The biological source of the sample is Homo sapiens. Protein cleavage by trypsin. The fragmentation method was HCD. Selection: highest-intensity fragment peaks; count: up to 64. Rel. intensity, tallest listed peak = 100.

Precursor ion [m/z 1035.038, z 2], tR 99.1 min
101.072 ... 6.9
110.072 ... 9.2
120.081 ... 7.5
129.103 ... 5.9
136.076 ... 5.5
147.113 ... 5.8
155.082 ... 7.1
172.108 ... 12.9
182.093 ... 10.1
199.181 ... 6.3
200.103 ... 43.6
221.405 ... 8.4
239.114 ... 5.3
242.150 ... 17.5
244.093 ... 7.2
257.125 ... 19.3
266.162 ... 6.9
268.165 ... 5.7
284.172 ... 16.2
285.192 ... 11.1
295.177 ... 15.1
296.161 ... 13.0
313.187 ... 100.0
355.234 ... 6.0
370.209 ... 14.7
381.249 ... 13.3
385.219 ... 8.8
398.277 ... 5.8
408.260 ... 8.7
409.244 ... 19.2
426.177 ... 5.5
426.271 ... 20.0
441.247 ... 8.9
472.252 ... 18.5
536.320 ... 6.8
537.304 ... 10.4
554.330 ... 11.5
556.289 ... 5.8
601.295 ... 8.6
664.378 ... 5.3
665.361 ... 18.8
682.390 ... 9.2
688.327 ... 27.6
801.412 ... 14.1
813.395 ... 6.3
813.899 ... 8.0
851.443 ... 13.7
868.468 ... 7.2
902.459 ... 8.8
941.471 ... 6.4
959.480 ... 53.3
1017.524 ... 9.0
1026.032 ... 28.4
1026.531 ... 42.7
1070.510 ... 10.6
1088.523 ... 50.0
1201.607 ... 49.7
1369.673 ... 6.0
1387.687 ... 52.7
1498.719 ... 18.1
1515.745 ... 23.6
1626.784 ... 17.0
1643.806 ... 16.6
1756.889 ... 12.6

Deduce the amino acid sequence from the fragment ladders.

For the precursor at m/z 1035.038 in charge state 2+, the neutral mass is 2068.061 Da.

y series | from C-terminus | start H2O + H+ (19.018):
y1 147.113: +128.095 = K
y2 284.172: +137.059 = H
y3 385.219: +101.047 = T
y4 472.252: +87.033 = S
y5 601.295: +129.043 = E
y6 688.327: +87.032 = S
y7 801.412: +113.085 = L/I
y8 902.459: +101.047 = T
y9 959.480: +57.021 = G
y10 1088.523: +129.043 = E
y11 1201.607: +113.084 = L/I
y12 1387.687: +186.080 = W
y13 1515.745: +128.058 = Q
y14 1643.806: +128.061 = Q
y15 1756.889: +113.083 = L/I
Step from the last y ion to MH+: 312.18 = an unread stretch

b series read N-terminus first; origin at a proton (1.007):
b2 200.103: +199.096 = perhaps A + Q (order unknown)
b3 313.187: +113.084 = L/I
b4 426.271: +113.084 = L/I
b5 554.330: +128.059 = Q
b6 682.390: +128.060 = Q
b7 868.468: +186.078 = W

Putting the steps together: {199.096}LLQQWLEGTLSESTHK. This is not a full sequence. Mass does not tell L from I, so L stands for either.

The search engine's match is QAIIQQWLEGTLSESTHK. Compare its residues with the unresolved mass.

199.096 = QA (calculated 199.096)
Calculated mass 2068.059 Da; observed 2068.061 Da.

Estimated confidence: confident, 99%
Peak labels: 101.072 is a1 | 110.072 is immonium H | 129.103 is y1-18 | 147.113 is y1 | 172.108 is a2 | 182.093 is b2-18 | 200.103 is b2 | 239.114 is TH internal | 242.150 is IQ internal | 257.125 is QQ internal | 266.162 is y2-18 | 284.172 is y2 | 285.192 is a3 | 295.177 is b3-18 | 296.161 is b3-17 | 313.187 is b3 | 355.234 is IIQ internal | 370.209 is IQQ internal | 385.219 is y3 | 398.277 is a4 | 408.260 is b4-18 | 409.244 is b4-17 | 426.271 is b4 | 472.252 is y4 | 536.320 is b5-18 | 537.304 is b5-17 | 554.330 is b5 | 556.289 is IQQW internal | 601.295 is y5 | 664.378 is b6-18 | 665.361 is b6-17 | 682.390 is b6 | 688.327 is y6 | 801.412 is y7 | 813.395 is y14-18(2+) | 813.899 is y14-17(2+) | 851.443 is b7-17 | 868.468 is b7 | 902.459 is y8 | 941.471 is y9-18 | 959.480 is y9 | 1026.032 is parent-18(2+) | 1026.531 is parent-17(2+) | 1070.510 is y10-18 | 1088.523 is y10 | 1201.607 is y11 | 1369.673 is y12-18 | 1387.687 is y12 | 1498.719 is y13-17 | 1515.745 is y13 | 1626.784 is y14-17 | 1643.806 is y14 | 1756.889 is y15